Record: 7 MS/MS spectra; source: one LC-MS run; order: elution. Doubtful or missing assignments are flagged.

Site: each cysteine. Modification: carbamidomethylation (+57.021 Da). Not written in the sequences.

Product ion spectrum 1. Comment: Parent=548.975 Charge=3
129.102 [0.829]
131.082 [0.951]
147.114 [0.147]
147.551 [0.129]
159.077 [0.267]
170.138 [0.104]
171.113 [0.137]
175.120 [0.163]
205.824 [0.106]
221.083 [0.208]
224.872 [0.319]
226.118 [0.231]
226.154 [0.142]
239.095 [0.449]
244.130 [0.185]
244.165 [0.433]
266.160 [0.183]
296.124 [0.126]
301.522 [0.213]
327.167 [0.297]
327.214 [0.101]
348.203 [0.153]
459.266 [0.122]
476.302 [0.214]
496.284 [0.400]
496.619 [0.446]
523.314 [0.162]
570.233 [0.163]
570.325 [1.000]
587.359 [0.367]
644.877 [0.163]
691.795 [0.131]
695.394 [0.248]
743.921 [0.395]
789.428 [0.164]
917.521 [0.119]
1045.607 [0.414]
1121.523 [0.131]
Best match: SAPTDKPLHKPQTPK 99%
Labelled peaks:
- y1, 147.114
- y2, 244.165
- y5, 570.325
- y9, 1045.607
- y9++, 523.314
- y10++, 587.359
- y11++, 644.877
- y12++, 695.394
- y13++, 743.921
- y13+++, 496.284
- b2, 159.077
- y1-H2O, 129.102
- y2-H2O, 226.154
- a2, 131.082
- internal PQ, 226.118
- internal DK, 244.130
- internal HK, 266.160
- internal PQT, 327.167
- internal PLH, 348.203
- internal KPLH, 476.302
- y13+++ iso1, 496.619

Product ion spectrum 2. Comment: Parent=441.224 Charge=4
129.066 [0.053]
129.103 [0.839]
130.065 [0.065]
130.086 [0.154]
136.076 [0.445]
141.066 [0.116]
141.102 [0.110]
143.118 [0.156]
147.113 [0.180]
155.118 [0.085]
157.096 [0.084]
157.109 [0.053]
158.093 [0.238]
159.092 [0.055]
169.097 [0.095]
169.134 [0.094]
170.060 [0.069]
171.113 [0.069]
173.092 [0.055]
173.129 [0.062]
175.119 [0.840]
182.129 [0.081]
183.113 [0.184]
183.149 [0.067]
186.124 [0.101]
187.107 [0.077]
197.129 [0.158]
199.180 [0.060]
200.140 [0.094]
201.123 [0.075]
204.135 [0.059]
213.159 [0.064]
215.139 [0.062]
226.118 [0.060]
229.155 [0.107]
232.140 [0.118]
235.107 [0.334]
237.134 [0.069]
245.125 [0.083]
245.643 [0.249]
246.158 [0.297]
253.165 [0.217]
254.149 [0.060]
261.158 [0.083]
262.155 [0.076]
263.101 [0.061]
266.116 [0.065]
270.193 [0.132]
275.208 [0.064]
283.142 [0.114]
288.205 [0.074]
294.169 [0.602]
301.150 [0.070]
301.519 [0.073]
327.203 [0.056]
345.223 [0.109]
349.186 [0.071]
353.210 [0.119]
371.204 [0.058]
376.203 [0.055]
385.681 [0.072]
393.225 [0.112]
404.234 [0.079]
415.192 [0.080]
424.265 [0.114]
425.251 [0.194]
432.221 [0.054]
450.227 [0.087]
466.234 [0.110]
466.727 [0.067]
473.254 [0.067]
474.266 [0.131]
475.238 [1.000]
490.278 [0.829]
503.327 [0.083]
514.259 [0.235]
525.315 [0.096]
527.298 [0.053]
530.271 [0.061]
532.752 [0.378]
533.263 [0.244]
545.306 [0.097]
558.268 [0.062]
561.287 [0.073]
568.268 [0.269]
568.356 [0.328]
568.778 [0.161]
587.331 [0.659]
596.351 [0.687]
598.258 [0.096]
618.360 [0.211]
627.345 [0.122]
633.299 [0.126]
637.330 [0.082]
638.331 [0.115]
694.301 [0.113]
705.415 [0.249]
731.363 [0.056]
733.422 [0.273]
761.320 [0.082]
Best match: DGKVGGIADVRDETSSR 99%
Labelled peaks:
- y1, 175.119
- y2, 262.155
- y3, 349.186
- y4, 450.227
- y6, 694.301
- y8++, 475.238
- y9++, 532.752
- y10++, 568.268
- y14++, 731.363
- b3, 301.150
- b6, 514.259
- b7, 627.345
- y1-H2O, 157.109
- y1-NH3, 158.093
- y2-NH3, 245.125
- y4-H2O, 432.221
- y8-H2O++, 466.234
- y8-NH3++, 466.727
- b3-H2O, 283.142
- internal VGGI, 327.203
- internal DVR, 371.204
Further peaks fit a co-eluting peptide: IRPSAAHPPFAR, 3+, precursor 440.58. Ions: y2 246.158, b2 270.193, y3 393.225, y4 490.278, b5 525.315, y5 587.331, b6 596.351

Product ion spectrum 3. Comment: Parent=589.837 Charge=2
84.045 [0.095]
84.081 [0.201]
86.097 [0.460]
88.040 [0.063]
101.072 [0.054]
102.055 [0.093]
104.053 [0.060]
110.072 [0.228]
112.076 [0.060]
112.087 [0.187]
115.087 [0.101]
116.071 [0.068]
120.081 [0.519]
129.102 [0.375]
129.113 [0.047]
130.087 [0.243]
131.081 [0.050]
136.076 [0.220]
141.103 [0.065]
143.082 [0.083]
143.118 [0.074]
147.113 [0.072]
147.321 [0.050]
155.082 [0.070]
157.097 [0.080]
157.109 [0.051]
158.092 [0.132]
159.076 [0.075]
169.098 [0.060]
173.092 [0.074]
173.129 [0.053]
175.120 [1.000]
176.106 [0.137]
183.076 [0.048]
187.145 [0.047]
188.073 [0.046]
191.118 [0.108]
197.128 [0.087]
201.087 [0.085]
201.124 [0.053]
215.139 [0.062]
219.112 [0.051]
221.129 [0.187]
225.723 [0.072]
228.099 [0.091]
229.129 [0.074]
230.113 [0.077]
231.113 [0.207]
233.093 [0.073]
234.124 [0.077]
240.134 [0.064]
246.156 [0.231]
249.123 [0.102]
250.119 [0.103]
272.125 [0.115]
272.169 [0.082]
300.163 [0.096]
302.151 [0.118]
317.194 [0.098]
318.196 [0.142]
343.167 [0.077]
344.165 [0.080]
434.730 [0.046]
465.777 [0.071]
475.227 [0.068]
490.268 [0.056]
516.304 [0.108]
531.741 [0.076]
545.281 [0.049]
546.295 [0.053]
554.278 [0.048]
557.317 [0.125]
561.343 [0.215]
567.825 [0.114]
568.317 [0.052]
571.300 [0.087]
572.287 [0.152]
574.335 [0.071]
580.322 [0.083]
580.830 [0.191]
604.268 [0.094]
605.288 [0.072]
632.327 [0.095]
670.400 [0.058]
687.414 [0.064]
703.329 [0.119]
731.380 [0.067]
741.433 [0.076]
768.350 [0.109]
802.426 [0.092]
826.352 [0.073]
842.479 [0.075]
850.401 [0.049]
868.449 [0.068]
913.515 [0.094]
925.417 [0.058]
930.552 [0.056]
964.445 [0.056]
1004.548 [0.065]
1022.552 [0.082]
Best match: FTATALSGVRR 98%
Labelled peaks:
- y1, 175.120
- y5, 574.335
- y6, 687.414
- y9, 930.552
- y9++, 465.777
- y10++, 516.304
- b2, 249.123
- b10, 1004.548
- y1-H2O, 157.109
- y1-NH3, 158.092
- y5-NH3, 557.317
- y6-NH3, 670.400
- y7-NH3, 741.433
- y8-NH3, 842.479
- y9-NH3, 913.515
- b2-H2O, 231.113
- b3-H2O, 302.151
- b8-H2O, 731.380
- a2, 221.129
- parent-H2O++, 580.830
- imm. L/I, 86.097
- imm. R-NH3, 112.087
- imm. F, 120.081
- imm. R, 129.113

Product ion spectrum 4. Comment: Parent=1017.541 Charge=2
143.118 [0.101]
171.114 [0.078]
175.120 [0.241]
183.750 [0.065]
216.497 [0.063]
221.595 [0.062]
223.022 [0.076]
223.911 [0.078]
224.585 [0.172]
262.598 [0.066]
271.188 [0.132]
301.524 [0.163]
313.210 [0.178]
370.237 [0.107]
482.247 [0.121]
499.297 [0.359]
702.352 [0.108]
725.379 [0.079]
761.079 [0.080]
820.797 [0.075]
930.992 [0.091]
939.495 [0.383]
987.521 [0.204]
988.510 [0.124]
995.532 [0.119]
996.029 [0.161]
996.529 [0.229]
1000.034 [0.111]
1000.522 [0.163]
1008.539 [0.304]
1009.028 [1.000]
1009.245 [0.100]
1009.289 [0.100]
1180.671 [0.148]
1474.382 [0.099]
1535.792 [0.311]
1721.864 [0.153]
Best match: RRGEPEEVTPAALEAGPVR 90%
Labelled peaks:
- y1, 175.120
- y5, 499.297
- y12, 1180.671
- y17, 1721.864
- y18++, 939.495
- b2, 313.210
- b3, 370.237
- b6, 725.379
- b14, 1535.792
- y18-NH3++, 930.992
- b4-NH3, 482.247
- parent-H2O++, 1008.539
- parent-NH3++, 1009.028

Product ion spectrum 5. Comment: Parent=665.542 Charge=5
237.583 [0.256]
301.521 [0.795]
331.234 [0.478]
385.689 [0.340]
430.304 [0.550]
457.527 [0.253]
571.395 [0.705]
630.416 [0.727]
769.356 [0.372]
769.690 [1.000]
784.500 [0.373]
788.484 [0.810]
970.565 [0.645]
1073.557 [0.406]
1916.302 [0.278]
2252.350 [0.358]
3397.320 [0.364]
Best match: KALSMGADKAVHVEDDDLHGTDVMGTSLVLAK 60%
Labelled peaks:
- y3, 331.234
- y4, 430.304
- y6, 630.416
- y8, 788.484
- b22+++, 769.356
- b22+++ iso1, 769.690

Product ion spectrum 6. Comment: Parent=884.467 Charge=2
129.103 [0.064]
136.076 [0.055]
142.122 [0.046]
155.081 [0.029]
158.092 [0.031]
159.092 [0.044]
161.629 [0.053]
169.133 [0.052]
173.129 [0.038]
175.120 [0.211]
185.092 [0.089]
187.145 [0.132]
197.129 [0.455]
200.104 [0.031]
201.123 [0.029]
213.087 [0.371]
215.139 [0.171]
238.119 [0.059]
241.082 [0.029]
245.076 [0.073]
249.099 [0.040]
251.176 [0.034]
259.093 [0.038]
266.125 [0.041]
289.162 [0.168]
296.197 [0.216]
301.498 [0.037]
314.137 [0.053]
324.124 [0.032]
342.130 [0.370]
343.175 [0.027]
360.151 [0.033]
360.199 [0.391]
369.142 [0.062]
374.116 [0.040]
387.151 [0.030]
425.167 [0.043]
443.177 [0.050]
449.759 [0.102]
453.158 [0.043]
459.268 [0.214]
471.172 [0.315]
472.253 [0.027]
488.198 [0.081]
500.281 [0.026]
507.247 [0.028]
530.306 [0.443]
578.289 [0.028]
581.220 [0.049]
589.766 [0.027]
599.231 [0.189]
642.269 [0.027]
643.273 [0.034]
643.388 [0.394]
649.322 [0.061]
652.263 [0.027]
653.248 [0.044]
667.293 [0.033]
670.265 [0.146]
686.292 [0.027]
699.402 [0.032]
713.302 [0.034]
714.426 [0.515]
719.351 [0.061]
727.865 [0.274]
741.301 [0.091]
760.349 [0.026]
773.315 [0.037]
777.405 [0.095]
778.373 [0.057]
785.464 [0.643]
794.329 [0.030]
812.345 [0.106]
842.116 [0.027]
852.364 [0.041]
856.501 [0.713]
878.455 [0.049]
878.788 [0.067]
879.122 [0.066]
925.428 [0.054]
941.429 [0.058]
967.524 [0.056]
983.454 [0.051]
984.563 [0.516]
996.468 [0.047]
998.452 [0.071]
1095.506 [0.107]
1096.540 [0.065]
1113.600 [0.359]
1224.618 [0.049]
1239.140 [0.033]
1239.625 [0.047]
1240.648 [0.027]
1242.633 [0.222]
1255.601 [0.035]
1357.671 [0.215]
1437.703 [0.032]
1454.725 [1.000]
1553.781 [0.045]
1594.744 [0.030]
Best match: LTVPDEEQAAALAVAGGR 99%
Labelled peaks:
- y1, 175.120
- y3, 289.162
- y4, 360.199
- y5, 459.268
- y6, 530.306
- y7, 643.388
- y8, 714.426
- y9, 785.464
- y10, 856.501
- y11, 984.563
- y12, 1113.600
- y13, 1242.633
- y14, 1357.671
- y15, 1454.725
- y15++, 727.865
- y16, 1553.781
- y16++, 777.405
- b2, 215.139
- y1-NH3, 158.092
- y4-NH3, 343.175
- y11-NH3, 967.524
- y15-NH3, 1437.703
- y15-NH3++, 719.351
- b2-H2O, 197.129
- b3-H2O, 296.197
- a2, 187.145
- internal TV-CO, 173.129
- internal PD-CO, 185.092
- internal QA, 200.104
- internal TV, 201.123
- internal PD, 213.087
- internal EE-H2O, 241.082
- internal DE, 245.076
- internal EE, 259.093
- internal PDE, 342.130
- internal EEQ-H2O, 369.142
- internal EEQ, 387.151
- internal PDEE, 471.172
- internal PDEEQ, 599.231
- internal PDEEQA, 670.265

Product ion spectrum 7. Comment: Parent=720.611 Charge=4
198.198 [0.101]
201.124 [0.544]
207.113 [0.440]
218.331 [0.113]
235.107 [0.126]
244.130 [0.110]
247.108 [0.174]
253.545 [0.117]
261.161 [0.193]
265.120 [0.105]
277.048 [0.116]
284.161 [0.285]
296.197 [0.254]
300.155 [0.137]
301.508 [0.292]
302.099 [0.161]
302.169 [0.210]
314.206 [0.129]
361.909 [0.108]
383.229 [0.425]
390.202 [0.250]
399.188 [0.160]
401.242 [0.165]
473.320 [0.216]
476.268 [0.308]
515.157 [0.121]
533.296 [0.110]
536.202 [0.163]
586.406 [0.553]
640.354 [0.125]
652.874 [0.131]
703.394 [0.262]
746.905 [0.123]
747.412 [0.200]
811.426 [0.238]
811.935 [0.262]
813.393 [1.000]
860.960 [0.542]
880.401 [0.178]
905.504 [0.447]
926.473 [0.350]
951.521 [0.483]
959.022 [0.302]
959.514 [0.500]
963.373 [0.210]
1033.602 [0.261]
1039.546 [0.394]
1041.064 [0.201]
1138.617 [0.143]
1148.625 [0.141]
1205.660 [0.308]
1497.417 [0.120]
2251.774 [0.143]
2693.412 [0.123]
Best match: YADGEYTYPVVESTVGDKGFDIGKLR 99%
Labelled peaks:
- y4, 473.320
- y5, 586.406
- y8, 905.504
- y9, 1033.602
- y10, 1148.625
- y11, 1205.660
- y12++, 652.874
- y13++, 703.394
- y14++, 746.905
- y15++, 811.426
- y16++, 860.960
- y18++, 959.022
- b2, 235.107
- b5, 536.202
- b8, 963.373
- a2, 207.113
- internal PVV, 296.197
- internal DGE, 302.099
- y14++ iso1, 747.412
- y15++ iso1, 811.935
Further peaks fit a co-eluting peptide: SITVIIPSYGYAR, 2+, precursor 720.40. Ions: b2 201.124, b3 302.169, y8 926.473, y9 1039.546, y10 1138.617

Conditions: Sample organism: Streptomyces peucetius subsp. caesius. The industrial Streptomyces peucetius strain G001 was engineered with aclarubicin and rhodomycin pathway genes and a dnrS deletion to produce N,N-dimethylated anthracyclines. Label-free quantitative proteomics of the engineered strain MAG304, grown in E1 medium and harvested after 2, 3 or 4 days, was used to check whether the P450 DoxA is abundant enough. Digestion enzyme: trypsin. Spectra were acquired by HCD fragmentation; the instrument was Q Exactive HF.